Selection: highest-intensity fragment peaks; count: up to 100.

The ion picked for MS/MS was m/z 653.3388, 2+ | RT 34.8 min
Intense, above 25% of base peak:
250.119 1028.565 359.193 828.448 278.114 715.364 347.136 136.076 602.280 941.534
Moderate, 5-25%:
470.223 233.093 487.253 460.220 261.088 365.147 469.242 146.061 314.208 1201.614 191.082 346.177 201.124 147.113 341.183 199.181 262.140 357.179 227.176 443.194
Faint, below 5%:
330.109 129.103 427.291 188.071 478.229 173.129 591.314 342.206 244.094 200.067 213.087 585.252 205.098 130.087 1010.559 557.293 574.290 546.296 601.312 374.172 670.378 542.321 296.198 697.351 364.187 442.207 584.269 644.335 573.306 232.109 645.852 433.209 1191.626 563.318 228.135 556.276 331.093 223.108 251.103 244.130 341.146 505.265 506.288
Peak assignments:
mz,ion
129.103,y1-H2O
130.087,y1-NH3
136.076,immonium Y
147.113,y1
173.129,internal-SL-CO
199.181,internal-LL-CO
201.124,internal-SL
213.087,internal-PD
223.108,internal-YS-CO
227.176,internal-LL
233.093,internal-YS-H2O
244.094,internal-DQ
244.130,y2-H2O
250.119,a2
251.103,internal-YS
261.088,b2-NH3
262.140,y2
278.114,b2
296.198,internal-SLL-H2O
314.208,internal-SLL
341.146,internal-DQP
341.183,y3-H2O
342.206,internal-LID
346.177,internal-YSL-H2O
347.136,b3-H2O
357.179,internal-IDQ
359.193,y3
364.187,internal-YSL
365.147,b3
427.291,internal-SLLI
460.220,b4-H2O
469.242,y4-H2O
470.223,y4-NH3
478.229,b4
487.253,y4
563.318,a5
573.306,b5-H2O
574.290,b5-NH3
584.269,y5-H2O
585.252,y5-NH3
591.314,b5
602.280,y5
644.335,precursor-H2O(2+)
697.351,y6-H2O
715.364,y6
828.448,y7
941.534,y8
1010.559,y9-H2O
1028.565,y9
1191.626,y10
Ranked matches:
* NYSLLIDQPDK	firm
Mods: none; Molecular formula: C58H92N14O20; Backbone bonds with an ion: 10 of 10; From protein: N-acetyllactosaminide beta-1,3-N-acetylglucosaminyltransferase 2 (B3GNT2, Q9NY97); Residues: 127-137; Observed mass: 1304.663 Da; Order not fixed by the main ion series: none

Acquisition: The origin of the sample is Homo sapiens. Proteins were subjected to digestion with trypsin. MS/MS fragmentation: HCD.